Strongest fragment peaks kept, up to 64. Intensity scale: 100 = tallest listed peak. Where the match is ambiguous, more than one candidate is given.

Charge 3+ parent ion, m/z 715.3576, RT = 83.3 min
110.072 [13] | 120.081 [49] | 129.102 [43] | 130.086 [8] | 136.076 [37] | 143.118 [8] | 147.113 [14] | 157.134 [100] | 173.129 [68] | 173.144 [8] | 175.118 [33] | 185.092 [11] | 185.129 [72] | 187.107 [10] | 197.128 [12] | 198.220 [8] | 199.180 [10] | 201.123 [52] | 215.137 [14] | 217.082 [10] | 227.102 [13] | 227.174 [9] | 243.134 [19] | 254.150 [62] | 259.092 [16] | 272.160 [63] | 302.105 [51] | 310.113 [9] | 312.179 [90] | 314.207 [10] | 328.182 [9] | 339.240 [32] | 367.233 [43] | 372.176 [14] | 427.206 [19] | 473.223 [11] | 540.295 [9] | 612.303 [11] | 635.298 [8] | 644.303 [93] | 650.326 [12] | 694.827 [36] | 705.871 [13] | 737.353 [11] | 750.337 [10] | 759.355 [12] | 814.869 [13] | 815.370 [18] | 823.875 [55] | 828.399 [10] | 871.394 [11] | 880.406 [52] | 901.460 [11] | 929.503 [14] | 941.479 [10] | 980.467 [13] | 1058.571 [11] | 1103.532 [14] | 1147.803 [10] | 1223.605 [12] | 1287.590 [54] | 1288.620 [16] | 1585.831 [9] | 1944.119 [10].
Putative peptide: ALSILEETPSSDTM[Oxidation]LLDHR (99%)
Formula: C90H150N24O34S | Calculated mass: 2143.0467 Da | Precursor error: +2.0 ppm | Intensity explained: 72% | Precursor neutral mass: 2143.051 Da | Residues the ladder does not order: A1-L2, P9-S10, S11-D12, T13-L15
Ions assigned: 110.072 [imm. H], 157.134 [a2], 173.129 [internal LS-28], 175.118 [y1], 185.092 [internal PS], 185.129 [b2], 199.180 [internal IL-28], 201.123 [internal LS], 217.082 [internal DT], 227.174 [internal IL], 243.134 [internal LE], 254.150 [b3-18], 259.092 [internal EE], 272.160 [b3], 312.179 [y2], 314.207 [internal LSI], 367.233 [b4-18], 372.176 [internal LEE], 427.206 [y3], 473.223 [internal LEET], 540.295 [y4], 612.303 [y11-64^2], 635.298 [y11-18^2], 644.303 [y11^2], 694.827 [y12^2], 750.337 [y13-18^2], 759.355 [y13^2], 814.869 [y14-18^2], 815.370 [y14-17^2], 823.875 [y14^2], 871.394 [y15-18^2], 880.406 [y15^2], 901.460 [y7], 980.467 [y17^2], 1103.532 [y9], 1223.605 [y11-64], 1287.590 [y11]

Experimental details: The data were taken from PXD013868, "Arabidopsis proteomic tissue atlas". The biological source of the sample is Arabidopsis thaliana. Sample details: strain: Columbia-0; genotype: wild type. For digestion, trypsin was used. Mass spectrometer: Q Exactive HF. Fragmentation method: HCD.